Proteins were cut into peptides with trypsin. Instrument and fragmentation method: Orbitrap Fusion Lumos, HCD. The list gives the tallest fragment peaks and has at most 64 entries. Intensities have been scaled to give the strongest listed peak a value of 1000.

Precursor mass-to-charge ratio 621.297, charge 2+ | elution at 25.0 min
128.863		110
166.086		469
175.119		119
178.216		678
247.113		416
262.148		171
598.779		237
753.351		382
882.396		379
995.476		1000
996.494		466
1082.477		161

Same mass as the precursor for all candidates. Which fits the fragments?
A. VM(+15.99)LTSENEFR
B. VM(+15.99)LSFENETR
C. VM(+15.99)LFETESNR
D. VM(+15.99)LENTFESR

Option: D; peptide: VM(+15.99)LENTFESR. How many b and y ions match? 4 for A, 4 for B, 4 for C and 6 for D.

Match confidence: 0.99
Fragment annotation: 175.119 y1, 247.113 b2, 262.148 y2, 753.351 y6, 882.396 y7, 995.476 y8